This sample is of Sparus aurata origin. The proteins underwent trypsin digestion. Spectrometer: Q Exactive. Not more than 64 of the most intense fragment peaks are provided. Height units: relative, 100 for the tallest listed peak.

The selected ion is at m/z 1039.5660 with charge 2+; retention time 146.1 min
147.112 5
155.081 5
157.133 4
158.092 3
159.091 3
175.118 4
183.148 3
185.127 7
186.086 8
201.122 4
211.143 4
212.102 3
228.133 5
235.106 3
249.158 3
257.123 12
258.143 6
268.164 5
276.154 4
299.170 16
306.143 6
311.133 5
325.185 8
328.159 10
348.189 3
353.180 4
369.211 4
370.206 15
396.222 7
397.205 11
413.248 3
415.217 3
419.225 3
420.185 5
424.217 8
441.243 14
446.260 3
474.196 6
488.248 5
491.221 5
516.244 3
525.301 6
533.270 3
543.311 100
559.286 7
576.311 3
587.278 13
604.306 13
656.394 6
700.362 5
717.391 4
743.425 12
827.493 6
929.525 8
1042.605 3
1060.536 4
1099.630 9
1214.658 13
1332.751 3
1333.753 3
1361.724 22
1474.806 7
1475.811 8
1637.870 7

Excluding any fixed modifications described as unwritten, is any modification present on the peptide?
Yes, the peptide bears deamidation on N9.

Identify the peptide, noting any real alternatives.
{"ALNAAYIFN[Deamidated]GLSVSIPGLEK": "firm, 99%"}

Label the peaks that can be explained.
147.112,y1 +K
276.154,y2 +E
446.260,y4 +GL
543.311,y5 +P
656.394,y6 +I
743.425,y7 +S
929.525,y9 +SV
1042.605,y10 +L
1099.630,y11 +G
1214.658,y12 +N[Deamidated]
1361.724,y13 +F
1474.806,y14 +I
1637.870,y15 +Y
185.127,b2 +AL
299.170,b3 +N
370.206,b4 +A
441.243,b5 +A
604.306,b6 +Y
717.391,b7 +I
258.143,y2-H2O
525.301,y5-H2O
353.180,b4-NH3
424.217,b5-NH3
587.278,b6-NH3
700.362,b7-NH3
157.133,a2
413.248,a5
576.311,a6
155.081,internal PG
158.092,internal NA-CO
183.148,internal IP-CO
186.086,internal NA
201.122,internal LS
211.143,internal IP
228.133,internal LN
235.106,internal AY
257.123,internal NAA
268.164,internal IPG
306.143,internal AAY
348.189,internal AYI
397.205,internal PGLE
419.225,internal AAYI
420.185,internal NAAY
1475.811,y14 iso1

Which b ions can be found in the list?
b2, b3, b4, b5, b6 and b7.

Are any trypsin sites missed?
Count: 0.

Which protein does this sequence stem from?
Coatomer subunit gamma (COPG2, A0A671Z1E9), residues 541 to 560.

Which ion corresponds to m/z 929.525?
m/z 929.525, ion y9, the last 9 residues (SVSIPGLEK), charge 1+.